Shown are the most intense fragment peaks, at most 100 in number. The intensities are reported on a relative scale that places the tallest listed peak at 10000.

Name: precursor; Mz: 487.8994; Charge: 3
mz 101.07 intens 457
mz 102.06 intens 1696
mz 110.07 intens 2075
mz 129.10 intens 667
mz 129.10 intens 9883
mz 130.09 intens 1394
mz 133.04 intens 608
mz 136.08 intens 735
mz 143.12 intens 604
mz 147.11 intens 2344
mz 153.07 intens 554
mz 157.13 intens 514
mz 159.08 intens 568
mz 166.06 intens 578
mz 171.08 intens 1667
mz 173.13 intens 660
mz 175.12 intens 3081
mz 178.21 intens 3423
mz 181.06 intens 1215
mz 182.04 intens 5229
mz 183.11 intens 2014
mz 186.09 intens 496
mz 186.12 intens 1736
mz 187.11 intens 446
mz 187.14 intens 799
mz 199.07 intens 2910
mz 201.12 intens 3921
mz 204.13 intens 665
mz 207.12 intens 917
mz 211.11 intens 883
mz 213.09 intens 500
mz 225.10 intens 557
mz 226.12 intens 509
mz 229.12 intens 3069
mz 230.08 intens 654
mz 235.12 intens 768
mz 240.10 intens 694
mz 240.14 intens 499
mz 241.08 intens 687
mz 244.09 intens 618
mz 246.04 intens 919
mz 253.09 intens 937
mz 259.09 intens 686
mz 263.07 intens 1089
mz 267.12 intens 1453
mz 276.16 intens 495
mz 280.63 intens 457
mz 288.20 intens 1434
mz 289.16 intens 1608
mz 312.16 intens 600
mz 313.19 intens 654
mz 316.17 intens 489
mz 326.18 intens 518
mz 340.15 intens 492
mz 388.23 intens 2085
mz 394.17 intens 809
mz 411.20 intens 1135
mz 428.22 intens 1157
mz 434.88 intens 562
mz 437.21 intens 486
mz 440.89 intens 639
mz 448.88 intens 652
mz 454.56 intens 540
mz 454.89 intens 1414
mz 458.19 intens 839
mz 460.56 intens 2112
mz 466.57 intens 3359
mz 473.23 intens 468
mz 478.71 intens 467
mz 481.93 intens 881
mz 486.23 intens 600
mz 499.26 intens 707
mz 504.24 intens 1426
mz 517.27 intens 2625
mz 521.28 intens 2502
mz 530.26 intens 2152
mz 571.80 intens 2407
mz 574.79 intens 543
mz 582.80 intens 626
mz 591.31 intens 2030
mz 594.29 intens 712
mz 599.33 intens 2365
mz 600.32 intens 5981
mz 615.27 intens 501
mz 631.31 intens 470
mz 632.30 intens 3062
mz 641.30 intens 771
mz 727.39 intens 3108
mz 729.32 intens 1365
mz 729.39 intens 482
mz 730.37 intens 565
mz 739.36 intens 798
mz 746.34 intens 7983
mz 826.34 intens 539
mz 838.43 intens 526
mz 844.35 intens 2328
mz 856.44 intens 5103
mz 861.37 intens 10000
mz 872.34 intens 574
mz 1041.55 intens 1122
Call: not identified
Observed mass: 1460.676 Da

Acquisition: The sample derives from Borreliella burgdorferi. Sample details: run type: fraction series; strain: B31-5A4; extract: total proteome, high pH reversed-phase fractionation; fraction: fraction 3.